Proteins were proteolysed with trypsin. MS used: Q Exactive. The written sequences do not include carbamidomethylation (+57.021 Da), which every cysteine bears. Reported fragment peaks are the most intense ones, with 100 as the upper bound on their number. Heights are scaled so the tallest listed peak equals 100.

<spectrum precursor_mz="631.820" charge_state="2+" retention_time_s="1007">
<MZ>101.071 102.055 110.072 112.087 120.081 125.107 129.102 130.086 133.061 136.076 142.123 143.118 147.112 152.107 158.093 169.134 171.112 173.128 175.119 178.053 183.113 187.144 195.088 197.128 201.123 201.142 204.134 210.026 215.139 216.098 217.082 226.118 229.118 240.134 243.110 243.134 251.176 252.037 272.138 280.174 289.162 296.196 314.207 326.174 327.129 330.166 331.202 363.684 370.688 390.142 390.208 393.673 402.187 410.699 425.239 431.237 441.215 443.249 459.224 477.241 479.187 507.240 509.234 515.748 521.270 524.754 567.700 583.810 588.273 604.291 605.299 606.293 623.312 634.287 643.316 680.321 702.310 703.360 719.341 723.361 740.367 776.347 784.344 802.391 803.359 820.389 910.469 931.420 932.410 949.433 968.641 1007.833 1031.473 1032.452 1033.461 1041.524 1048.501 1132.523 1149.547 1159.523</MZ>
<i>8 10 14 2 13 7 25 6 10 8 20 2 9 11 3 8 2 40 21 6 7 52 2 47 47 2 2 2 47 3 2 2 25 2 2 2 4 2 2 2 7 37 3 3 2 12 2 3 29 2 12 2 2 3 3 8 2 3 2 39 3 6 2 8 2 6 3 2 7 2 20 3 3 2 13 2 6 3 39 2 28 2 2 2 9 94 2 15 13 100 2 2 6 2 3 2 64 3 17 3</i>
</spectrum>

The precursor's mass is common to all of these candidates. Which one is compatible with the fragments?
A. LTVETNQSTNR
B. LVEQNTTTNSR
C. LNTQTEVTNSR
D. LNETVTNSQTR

Candidate A, LTVETNQSTNR.

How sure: very high
Annotated peaks:
ion	m/z
immonium Q	101.07
immonium E	102.06
immonium R-NH3	112.09
y1-NH3	158.09
TV-CO internal	173.13
y1	175.12
TV-H2O internal	183.11
a2	187.14
b2-H2O	197.13
TV internal	201.12
b2	215.14
TN internal	216.10
VE internal	229.12
NQ internal	243.11
y2-NH3	272.14
y2	289.16
b3-H2O	296.20
b3	314.21
TVE internal	330.17
y3	390.21
y7-NH3^2+	402.19
y7^2+	410.70
b4-H2O	425.24
b4	443.25
y4	477.24
y9-H2O^2+	515.75
y9^2+	524.75
y5-NH3	588.27
y5	605.30
p-NH3^2+	623.31
y6-NH3	702.31
y6	719.34
y7-NH3	803.36
y7	820.39
y8-H2O	931.42
y8-NH3	932.41
y8	949.43
y9-NH3	1031.47
y9	1048.50
y10-NH3	1132.52
y10	1149.55